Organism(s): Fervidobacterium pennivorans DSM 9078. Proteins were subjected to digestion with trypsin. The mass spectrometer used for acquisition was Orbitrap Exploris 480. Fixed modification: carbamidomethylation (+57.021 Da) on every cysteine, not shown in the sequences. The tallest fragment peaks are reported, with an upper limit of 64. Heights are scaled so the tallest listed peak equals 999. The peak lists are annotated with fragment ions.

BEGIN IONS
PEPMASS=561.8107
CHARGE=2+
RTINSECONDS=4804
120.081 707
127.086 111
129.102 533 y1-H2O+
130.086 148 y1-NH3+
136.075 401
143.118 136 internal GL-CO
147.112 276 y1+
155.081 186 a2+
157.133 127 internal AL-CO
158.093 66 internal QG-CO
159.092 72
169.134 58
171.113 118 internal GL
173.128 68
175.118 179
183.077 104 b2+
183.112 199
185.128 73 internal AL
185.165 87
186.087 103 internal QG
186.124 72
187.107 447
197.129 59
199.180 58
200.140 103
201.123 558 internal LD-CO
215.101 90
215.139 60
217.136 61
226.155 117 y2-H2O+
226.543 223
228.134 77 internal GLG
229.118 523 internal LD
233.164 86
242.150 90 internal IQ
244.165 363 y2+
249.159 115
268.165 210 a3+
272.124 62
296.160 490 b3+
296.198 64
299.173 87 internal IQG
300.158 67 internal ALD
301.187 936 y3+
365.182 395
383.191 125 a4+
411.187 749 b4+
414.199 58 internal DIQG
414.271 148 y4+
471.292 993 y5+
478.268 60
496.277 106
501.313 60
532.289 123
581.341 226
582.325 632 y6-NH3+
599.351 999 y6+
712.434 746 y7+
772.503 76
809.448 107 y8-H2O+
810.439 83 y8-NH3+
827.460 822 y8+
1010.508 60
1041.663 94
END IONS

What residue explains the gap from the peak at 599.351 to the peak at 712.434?
The interval measures 113.083 and matches leucine or isoleucine (L/I), residue mass 113.084.

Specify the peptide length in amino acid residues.
11 residues in total.

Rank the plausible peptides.
[Gln->pyro-Glu]-QALDIQGLGPK
Probability correct: 99%
Alternatives: none in contention

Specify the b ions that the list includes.
b2, b3 and b4.

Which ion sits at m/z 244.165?
The m/z 244.165 peak is y2+, meaning the last 2 residues (PK), charge 1+.